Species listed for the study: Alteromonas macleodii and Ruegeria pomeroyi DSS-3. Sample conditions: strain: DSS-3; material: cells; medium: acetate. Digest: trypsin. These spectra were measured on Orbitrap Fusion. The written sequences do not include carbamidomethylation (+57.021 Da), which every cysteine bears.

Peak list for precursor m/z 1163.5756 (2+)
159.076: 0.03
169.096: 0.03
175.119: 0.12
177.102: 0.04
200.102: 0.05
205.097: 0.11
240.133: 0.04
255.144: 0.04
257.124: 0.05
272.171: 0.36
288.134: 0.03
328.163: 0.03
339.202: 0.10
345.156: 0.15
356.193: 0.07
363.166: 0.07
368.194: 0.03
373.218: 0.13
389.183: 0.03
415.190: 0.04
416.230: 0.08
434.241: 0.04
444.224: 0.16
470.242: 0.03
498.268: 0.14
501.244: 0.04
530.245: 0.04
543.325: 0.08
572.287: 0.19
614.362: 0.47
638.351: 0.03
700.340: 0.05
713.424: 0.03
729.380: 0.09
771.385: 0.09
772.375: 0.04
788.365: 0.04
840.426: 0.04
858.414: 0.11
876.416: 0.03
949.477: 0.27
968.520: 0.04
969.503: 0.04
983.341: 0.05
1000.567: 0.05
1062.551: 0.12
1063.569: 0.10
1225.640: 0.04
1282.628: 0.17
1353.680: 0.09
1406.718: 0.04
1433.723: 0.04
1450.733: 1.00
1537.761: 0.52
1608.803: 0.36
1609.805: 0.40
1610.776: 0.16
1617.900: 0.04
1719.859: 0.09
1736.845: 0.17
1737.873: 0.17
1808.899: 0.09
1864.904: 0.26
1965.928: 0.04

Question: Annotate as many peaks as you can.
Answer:
* 159.076 = int(GT)
* 169.096 = int(PA)
* 175.119 = y1
* 177.102 = a2
* 200.102 = int(AQ)
* 205.097 = b2
* 255.144 = y2-17
* 257.124 = int(GAQ)
* 272.171 = y2
* 328.163 = int(GAQA)
* 345.156 = b4-18
* 356.193 = y3-17
* 363.166 = b4
* 373.218 = y3
* 389.183 = int(PAGY)
* 444.224 = b5-18
* 501.244 = b6-18
* 543.325 = y5
* 572.287 = b7-18
* 614.362 = y6
* 700.340 = b8-18
* 729.380 = y7
* 771.385 = b9-18
* 772.375 = b9-17
* 858.414 = b10-18
* 876.416 = b10
* 949.477 = y9
* 1062.551 = y10
* 1225.640 = y11
* 1282.628 = y12
* 1353.680 = y13
* 1433.723 = y14-17
* 1450.733 = y14
* 1537.761 = y15
* 1608.803 = y16
* 1609.805 = y16 iso1
* 1719.859 = y17-17
* 1736.845 = y17
* 1864.904 = y19

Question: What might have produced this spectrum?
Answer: GFGTVGAQASPAGYLGYDAGLTPR, probability 99%

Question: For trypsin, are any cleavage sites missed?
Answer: Zero missed sites.

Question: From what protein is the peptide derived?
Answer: Oligopeptide/dipeptide ABC transporter, periplasmic substrate-binding protein (SPO3774, Q5LLZ1, Ruegeria pomeroyi), residues 313 to 336.